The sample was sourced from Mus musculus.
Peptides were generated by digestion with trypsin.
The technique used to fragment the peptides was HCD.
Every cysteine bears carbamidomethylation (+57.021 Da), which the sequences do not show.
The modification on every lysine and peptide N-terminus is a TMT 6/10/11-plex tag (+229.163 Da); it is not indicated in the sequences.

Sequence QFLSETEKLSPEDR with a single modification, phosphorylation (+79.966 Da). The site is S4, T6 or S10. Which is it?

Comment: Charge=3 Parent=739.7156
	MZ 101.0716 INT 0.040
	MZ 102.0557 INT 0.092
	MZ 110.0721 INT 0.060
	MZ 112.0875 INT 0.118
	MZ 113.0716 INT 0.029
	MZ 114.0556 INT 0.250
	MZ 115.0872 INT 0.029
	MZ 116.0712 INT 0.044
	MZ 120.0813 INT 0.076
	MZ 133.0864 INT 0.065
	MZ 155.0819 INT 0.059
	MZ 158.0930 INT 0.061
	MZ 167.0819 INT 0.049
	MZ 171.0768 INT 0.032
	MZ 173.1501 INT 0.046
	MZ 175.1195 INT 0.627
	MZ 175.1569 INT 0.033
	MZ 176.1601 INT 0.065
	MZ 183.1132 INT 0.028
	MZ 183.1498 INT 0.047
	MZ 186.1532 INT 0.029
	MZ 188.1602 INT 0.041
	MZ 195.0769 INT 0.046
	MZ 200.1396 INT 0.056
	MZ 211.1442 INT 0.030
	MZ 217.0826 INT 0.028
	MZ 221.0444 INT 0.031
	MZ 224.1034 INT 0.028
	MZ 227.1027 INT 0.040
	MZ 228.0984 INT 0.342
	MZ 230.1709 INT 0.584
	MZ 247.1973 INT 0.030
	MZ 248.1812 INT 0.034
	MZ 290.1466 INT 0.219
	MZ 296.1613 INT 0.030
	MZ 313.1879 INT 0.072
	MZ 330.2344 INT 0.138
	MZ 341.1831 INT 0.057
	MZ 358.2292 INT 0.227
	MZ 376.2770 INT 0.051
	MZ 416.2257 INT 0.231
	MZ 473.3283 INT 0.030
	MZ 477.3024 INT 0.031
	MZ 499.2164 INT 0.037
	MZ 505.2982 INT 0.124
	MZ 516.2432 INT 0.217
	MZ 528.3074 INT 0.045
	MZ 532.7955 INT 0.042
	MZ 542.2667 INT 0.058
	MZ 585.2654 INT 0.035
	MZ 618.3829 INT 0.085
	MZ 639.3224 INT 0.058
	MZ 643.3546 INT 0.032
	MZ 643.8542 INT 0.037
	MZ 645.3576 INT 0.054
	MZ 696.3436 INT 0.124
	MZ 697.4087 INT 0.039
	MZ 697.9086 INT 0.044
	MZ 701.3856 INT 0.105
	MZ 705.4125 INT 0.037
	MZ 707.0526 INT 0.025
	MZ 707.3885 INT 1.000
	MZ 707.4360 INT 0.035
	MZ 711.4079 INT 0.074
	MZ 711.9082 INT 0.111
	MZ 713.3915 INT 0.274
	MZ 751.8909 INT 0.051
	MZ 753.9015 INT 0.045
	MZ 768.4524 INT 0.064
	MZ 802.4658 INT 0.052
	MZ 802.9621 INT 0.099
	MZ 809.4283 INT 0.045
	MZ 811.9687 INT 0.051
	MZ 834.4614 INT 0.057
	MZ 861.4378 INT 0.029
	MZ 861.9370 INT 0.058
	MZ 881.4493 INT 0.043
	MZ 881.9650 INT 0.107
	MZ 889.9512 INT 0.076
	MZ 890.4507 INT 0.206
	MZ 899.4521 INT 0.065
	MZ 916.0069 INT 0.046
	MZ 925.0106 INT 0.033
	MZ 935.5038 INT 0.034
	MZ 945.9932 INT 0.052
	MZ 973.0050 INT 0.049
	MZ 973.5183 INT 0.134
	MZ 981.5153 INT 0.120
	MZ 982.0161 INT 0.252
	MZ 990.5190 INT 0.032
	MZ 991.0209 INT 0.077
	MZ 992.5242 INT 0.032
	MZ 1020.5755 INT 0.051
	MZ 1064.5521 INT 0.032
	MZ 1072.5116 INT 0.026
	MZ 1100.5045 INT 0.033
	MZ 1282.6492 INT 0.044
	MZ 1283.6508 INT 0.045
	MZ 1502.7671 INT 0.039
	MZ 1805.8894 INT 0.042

Modification site S10, peptide QFLSETEKLS[+79.9663]PEDR. Modification at S10 explains b8++ at 711.4079, b6 at 935.5038 and b7 at 1064.5521; modification at T6 does not. Placement on S10 fits b4 at 705.4125, b8++ at 711.4079 and b5 at 834.4614; placement on S4 does not.

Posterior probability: 99%
Interpreted peaks:
mz,ion
175.1195,y1
230.1709,cleaved tag
358.2292,b1
290.1466,y2
516.2432,y4
330.2344,a1
505.2982,b2
112.0875,imm(R-NH3)
711.9082,b8++ M+1
802.9621,b10-H3PO4++ M+1
102.0557,imm(E)
618.3829,b3
120.0813,imm(F)
711.4079,b8++
158.0930,y1-NH3
834.4614,b5
802.4658,b10-H3PO4++
528.3074,y7-H3PO4++
101.0716,imm(Q)
643.8542,y9-H3PO4++ M+1
499.2164,y4-NH3
705.4125,b4
585.2654,y5-H3PO4
935.5038,b6
1064.5521,b7
643.3546,y9-H3PO4++
477.3024,a2
707.0526,precursor-H3PO4+++